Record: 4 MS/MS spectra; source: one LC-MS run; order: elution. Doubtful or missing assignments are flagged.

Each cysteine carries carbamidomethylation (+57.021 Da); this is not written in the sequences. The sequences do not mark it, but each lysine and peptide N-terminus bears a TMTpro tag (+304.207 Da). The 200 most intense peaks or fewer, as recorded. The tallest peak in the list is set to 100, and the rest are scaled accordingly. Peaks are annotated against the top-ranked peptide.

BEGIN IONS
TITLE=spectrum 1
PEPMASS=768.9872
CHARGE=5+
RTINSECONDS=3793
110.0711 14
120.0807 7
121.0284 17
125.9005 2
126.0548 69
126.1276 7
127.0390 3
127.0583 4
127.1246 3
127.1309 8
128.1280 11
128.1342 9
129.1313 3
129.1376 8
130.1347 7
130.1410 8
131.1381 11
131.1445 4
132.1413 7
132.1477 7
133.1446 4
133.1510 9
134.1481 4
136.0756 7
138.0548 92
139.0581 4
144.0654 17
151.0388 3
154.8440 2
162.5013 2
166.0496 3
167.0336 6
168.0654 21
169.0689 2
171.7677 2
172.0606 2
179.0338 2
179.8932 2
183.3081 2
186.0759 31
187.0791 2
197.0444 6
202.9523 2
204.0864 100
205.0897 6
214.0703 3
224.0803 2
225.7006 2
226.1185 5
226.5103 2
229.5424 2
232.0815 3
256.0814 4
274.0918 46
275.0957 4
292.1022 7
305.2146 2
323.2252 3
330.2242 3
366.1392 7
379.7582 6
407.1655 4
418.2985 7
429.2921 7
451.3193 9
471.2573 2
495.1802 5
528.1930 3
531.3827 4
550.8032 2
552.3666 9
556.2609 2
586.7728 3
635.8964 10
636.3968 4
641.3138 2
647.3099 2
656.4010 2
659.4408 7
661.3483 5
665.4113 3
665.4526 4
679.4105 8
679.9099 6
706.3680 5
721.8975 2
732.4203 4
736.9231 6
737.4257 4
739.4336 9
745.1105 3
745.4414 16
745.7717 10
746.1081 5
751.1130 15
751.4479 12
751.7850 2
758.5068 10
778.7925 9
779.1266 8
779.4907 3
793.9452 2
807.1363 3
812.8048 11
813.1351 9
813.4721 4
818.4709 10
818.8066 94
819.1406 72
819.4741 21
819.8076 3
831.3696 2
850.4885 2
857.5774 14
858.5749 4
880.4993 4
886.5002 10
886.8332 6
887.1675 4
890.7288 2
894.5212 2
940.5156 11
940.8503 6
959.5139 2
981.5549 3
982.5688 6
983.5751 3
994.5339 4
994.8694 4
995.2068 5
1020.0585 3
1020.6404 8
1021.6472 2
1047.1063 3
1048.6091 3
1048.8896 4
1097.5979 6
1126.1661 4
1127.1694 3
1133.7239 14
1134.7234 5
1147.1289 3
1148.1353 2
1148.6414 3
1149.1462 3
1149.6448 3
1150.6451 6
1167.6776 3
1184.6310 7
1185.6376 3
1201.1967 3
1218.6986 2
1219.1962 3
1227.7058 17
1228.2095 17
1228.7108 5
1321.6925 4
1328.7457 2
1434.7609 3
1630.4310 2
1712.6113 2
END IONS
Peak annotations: none
Call: not identified

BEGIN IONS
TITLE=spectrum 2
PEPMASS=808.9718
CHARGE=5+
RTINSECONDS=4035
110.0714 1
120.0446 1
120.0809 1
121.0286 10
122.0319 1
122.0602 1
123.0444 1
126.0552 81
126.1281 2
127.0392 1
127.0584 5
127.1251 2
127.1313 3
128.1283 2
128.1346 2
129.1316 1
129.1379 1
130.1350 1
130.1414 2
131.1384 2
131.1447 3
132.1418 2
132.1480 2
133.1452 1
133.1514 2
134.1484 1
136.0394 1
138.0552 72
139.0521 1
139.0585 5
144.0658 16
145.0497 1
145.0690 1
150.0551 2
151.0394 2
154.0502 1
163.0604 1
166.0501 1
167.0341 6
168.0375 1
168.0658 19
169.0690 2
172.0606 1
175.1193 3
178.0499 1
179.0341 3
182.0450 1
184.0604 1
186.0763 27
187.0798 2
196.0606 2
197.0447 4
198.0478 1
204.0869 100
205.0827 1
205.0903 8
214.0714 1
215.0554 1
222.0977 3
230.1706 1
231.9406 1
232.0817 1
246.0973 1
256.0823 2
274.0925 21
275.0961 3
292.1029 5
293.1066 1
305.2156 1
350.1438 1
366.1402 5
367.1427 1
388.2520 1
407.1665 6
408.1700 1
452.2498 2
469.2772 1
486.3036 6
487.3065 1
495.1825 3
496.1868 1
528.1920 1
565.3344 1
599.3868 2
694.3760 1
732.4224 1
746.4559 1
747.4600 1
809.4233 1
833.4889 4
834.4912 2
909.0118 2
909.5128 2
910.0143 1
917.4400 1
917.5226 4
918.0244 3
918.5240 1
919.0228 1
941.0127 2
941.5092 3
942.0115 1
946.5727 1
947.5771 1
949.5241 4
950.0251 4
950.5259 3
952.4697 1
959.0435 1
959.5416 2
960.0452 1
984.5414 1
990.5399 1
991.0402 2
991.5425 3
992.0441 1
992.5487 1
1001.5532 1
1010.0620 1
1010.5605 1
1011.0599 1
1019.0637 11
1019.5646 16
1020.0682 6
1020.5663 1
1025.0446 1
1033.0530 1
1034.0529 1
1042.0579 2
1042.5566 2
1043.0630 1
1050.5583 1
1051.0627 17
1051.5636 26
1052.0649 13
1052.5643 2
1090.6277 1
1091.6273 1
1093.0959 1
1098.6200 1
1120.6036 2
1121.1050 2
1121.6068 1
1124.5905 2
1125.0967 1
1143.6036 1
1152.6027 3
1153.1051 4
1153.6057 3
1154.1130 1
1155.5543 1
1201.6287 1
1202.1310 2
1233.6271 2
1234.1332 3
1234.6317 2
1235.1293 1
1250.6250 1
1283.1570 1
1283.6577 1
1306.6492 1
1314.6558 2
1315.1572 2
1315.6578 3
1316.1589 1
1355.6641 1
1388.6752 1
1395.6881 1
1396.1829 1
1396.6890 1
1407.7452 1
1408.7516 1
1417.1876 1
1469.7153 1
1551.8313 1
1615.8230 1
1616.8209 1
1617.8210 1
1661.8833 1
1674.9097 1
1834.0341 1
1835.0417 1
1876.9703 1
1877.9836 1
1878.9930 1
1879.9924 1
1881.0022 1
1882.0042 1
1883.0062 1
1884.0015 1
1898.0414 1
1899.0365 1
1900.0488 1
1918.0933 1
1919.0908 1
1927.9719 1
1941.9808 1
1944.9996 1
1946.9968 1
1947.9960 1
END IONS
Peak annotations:
ion	m/z
reporter	126.13
reporter	127.13
reporter	127.13
reporter	128.13
reporter	128.13
reporter	129.13
reporter	129.14
reporter	130.14
reporter	130.14
reporter	131.14
reporter	131.14
reporter	132.14
reporter	132.15
reporter	133.15
reporter	133.15
reporter	134.15
oxonium HexNAc fragment	138.06
oxonium HexNAc fragment isotope	139.06
oxonium HexNAc fragment	144.07
oxonium HexNAc fragment isotope	145.07
oxonium HexNAc-2H2O	168.07
oxonium HexNAc-2H2O isotope	169.07
y1	175.12
oxonium HexNAc-H2O	186.08
oxonium HexNAc-H2O isotope	187.08
oxonium HexNAc	204.09
oxonium HexNAc isotope	205.09
cleaved tag	305.22
oxonium HexHexNAc	366.14
oxonium HexHexNAc isotope	367.14
b1	452.25
y4	486.30
y4 isotope	487.31
oxonium Hex2HexNAc	528.19
y5	599.39
y6	746.46
y6 isotope	747.46
y7	833.49
y7 isotope	834.49
Y0++	949.52
Y0++ isotope	950.03
Y0++ 2nd isotope	950.53
b7-CH4SO	1001.55
Y1++	1051.06
Y1++ isotope	1051.56
Y1++ 2nd isotope	1052.06
Y1++ 3rd isotope	1052.56
y10	1090.63
y10 isotope	1091.63
Y3++	1233.63
Y3++ isotope	1234.13
Y3++ 2nd isotope	1234.63
Y3++ 3rd isotope	1235.13
Y4++	1314.66
Y4++ isotope	1315.16
Y4++ 2nd isotope	1315.66
Y4++ 3rd isotope	1316.16
Call: M[+15.9949]IENGSLSFLPTLR carrying about 2143 Da of N-glycan of unsettled composition (high, 90%)

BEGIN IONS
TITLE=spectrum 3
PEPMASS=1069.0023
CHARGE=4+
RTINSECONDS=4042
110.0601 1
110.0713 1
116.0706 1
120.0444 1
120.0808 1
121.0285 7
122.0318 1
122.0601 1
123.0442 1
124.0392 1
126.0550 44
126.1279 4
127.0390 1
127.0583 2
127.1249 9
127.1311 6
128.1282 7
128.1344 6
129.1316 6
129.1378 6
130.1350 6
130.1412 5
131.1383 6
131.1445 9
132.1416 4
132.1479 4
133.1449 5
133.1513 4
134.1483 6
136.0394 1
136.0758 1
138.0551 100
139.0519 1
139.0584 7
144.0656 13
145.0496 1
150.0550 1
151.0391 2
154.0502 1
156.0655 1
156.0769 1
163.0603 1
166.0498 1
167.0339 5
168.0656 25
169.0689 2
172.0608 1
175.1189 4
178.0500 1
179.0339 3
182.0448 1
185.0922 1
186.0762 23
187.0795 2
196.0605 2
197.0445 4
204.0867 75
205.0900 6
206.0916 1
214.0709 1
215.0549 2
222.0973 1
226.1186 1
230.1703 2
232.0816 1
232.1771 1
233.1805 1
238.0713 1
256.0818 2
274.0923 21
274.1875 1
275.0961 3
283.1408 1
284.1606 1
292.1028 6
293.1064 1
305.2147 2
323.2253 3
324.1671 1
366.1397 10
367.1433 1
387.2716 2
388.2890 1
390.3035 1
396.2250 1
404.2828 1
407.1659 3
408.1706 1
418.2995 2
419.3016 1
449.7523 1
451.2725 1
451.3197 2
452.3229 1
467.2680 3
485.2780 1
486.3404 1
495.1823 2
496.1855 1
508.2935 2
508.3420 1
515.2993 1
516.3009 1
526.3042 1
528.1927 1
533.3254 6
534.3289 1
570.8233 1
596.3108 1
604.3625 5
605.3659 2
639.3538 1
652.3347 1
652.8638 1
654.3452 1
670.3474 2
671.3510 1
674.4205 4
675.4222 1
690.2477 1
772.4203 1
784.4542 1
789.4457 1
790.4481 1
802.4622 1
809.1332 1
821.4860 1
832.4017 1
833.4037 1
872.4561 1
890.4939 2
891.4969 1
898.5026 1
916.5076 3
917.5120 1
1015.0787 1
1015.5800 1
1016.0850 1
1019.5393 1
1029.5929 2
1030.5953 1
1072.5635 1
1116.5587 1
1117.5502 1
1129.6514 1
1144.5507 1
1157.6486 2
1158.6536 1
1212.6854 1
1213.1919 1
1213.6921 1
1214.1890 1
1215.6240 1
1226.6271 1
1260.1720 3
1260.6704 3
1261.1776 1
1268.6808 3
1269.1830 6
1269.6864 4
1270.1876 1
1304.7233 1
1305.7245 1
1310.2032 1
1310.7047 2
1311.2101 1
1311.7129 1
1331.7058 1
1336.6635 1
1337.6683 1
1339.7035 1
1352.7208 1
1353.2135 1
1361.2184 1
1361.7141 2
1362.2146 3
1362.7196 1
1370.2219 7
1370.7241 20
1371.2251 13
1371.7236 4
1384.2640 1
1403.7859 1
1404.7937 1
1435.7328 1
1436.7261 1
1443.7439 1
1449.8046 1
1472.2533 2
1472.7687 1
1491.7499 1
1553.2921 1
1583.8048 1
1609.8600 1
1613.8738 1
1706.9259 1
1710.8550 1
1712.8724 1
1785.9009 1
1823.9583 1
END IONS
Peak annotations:
ion	m/z
F immonium	120.08
reporter	126.13
reporter	127.12
reporter	127.13
reporter	128.13
reporter	128.13
reporter	129.13
reporter	129.14
reporter	130.14
reporter	130.14
reporter	131.14
reporter	131.14
reporter	132.14
reporter	132.15
reporter	133.14
reporter	133.15
reporter	134.15
oxonium HexNAc fragment	138.06
oxonium HexNAc fragment isotope	139.06
oxonium HexNAc fragment	144.07
oxonium HexNAc-2H2O	168.07
oxonium HexNAc-2H2O isotope	169.07
y1	175.12
oxonium HexNAc-H2O	186.08
oxonium HexNAc-H2O isotope	187.08
oxonium HexNAc	204.09
oxonium HexNAc isotope	205.09
oxonium HexNAc 2nd isotope	206.09
cleaved tag	305.21
oxonium HexHexNAc	366.14
oxonium HexHexNAc isotope	367.14
y3	387.27
b1	418.30
b1 isotope	419.30
oxonium Hex2HexNAc	528.19
b2	533.33
b2 isotope	534.33
b3	604.36
b3 isotope	605.37
y6	674.42
y6 isotope	675.42
y7	789.45
y7 isotope	790.45
b5	802.46
y8	890.49
y8 isotope	891.50
b6	916.51
b6 isotope	917.51
b7	1029.59
b7 isotope	1030.60
a8	1129.65
b8	1157.65
b8 isotope	1158.65
Y0++	1268.68
Y0++ isotope	1269.18
Y0++ 2nd isotope	1269.69
Y0++ 3rd isotope	1270.19
b9	1304.72
b9 isotope	1305.72
y12-H2O	1361.71
y12-H2O isotope	1362.72
Y1++	1370.22
Y1++ isotope	1370.72
Y1++ 2nd isotope	1371.23
Y1++ 3rd isotope	1371.72
b10	1403.79
b10 isotope	1404.79
Call: LDAPTNLQFVNETDSTVLVR carrying about 1737 Da of N-glycan of unsettled composition (high, 90%)

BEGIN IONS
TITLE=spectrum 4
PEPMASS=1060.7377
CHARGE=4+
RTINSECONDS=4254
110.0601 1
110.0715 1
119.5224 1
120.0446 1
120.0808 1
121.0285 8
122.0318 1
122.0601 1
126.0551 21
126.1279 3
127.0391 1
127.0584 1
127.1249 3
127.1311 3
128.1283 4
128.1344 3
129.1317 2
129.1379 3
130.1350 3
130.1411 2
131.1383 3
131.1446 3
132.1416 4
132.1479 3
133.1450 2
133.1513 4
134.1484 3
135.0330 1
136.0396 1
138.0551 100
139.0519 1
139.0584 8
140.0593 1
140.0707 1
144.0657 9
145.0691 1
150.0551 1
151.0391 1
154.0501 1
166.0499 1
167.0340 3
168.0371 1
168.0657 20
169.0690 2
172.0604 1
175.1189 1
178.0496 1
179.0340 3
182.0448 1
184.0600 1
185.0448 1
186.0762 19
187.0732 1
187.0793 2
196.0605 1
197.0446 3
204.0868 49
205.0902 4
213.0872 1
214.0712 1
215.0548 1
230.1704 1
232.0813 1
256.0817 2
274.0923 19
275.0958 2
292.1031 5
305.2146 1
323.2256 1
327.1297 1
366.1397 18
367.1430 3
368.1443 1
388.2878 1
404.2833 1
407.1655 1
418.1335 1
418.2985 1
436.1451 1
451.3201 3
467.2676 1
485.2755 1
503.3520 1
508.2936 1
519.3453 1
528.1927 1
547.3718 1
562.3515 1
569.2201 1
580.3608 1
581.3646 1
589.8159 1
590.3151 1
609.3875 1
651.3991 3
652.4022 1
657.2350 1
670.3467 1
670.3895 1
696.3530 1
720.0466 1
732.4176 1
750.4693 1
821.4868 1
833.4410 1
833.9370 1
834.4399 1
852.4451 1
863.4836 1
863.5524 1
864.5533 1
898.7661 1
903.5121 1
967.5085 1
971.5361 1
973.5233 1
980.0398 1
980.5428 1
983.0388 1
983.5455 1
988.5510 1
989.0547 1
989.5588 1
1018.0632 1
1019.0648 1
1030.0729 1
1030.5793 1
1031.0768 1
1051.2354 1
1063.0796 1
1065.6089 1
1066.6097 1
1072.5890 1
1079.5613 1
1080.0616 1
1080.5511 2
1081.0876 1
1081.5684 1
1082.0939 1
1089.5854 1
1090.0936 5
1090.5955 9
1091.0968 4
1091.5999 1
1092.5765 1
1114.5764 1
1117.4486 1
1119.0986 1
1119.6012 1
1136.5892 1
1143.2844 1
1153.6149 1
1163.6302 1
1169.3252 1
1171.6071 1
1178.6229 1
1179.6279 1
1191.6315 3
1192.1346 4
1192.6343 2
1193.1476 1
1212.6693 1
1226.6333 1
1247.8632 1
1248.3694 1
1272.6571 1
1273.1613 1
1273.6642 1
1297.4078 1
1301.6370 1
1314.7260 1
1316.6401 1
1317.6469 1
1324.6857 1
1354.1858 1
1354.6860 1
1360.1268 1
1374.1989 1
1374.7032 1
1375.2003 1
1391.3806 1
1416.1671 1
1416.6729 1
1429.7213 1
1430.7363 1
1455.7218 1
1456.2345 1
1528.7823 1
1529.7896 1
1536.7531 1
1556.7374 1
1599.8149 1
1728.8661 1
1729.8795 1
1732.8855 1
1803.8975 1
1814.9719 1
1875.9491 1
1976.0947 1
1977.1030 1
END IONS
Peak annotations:
ion	m/z
reporter	126.13
reporter	127.12
reporter	127.13
reporter	128.13
reporter	128.13
reporter	129.13
reporter	129.14
reporter	130.14
reporter	130.14
reporter	131.14
reporter	131.14
reporter	132.14
reporter	132.15
reporter	133.15
reporter	133.15
reporter	134.15
oxonium HexNAc fragment	138.06
oxonium HexNAc fragment isotope	139.06
oxonium HexNAc fragment	144.07
oxonium HexNAc fragment isotope	145.07
oxonium HexNAc-2H2O	168.07
oxonium HexNAc-2H2O isotope	169.07
oxonium HexNAc-H2O	186.08
oxonium HexNAc-H2O isotope	187.08
oxonium HexNAc	204.09
oxonium HexNAc isotope	205.09
cleaved tag	305.21
oxonium HexHexNAc	366.14
oxonium HexHexNAc isotope	367.14
oxonium HexHexNAc 2nd isotope	368.14
y1	451.32
oxonium Hex2HexNAc	528.19
y2-H2O	562.35
y2	580.36
y2 isotope	581.36
y3	651.40
y3 isotope	652.40
Y1++	1090.09
Y1++ isotope	1090.60
Y1++ 2nd isotope	1091.10
Y1++ 3rd isotope	1091.60
Y2++	1191.63
Y2++ isotope	1192.13
Y2++ 2nd isotope	1192.63
Call: NMTLFSDLVAEK with an N-glycan of about 2264 Da, composition not settled (high, 90%)

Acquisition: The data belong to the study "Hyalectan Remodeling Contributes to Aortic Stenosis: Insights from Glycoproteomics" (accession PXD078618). Species of origin: Homo sapiens. Glycoproteomic profiling of human aortic valve leaflets to study extracellular matrix and proteoglycan (hyalectan) remodeling in calcific aortic valve disease. Control valves from transplant donors were compared with noncalcified and calcified regions of diseased valves, multiplexed by TMTpro labelling with a pooled reference channel. Conditions of this sample: material: aortic valve leaflet; extract: guanidine HCl extract, glycopeptide enriched (HILIC-Z); multiplexed groups: control valve, noncalcified and calcified regions of diseased valve, pooled reference. Digestion enzyme: trypsin. The mass spectrometer used was Orbitrap Ascend, with HCD as the fragmentation method.